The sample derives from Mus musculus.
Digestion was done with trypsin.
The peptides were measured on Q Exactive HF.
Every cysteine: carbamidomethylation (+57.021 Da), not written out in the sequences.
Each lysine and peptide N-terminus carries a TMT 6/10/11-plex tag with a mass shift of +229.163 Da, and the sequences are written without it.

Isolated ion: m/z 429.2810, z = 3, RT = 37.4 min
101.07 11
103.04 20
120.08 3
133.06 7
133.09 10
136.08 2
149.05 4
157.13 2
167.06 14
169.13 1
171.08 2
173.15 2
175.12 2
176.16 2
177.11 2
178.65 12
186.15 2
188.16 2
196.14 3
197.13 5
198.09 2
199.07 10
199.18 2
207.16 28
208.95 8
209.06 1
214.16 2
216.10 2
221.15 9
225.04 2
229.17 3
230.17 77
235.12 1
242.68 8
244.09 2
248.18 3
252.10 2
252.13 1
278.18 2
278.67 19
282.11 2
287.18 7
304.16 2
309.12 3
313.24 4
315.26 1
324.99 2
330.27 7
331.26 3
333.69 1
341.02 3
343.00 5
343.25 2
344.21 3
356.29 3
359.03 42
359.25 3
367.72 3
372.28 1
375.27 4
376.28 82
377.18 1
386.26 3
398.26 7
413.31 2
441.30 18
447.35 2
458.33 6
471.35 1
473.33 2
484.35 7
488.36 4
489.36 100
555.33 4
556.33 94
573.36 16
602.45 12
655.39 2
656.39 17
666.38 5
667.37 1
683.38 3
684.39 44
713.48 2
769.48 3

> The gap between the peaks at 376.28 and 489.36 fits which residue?
The two peaks differ by 113.08; this matches leucine or isoleucine (L/I), residue mass 113.08.

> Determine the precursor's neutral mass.
Neutral mass: 1284.821 Da; formula: (m/z − 1.00728) × 3.

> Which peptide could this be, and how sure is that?
1. IPEDILK, probability 0.85

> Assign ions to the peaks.
y1+ at 376.28 | y2+ at 489.36 | y3+ at 602.45 | b1+ at 343.25 | y1-NH3+ at 359.25 | y2-H2O+ at 471.35 | a1+ at 315.26 | cleaved tag at 230.17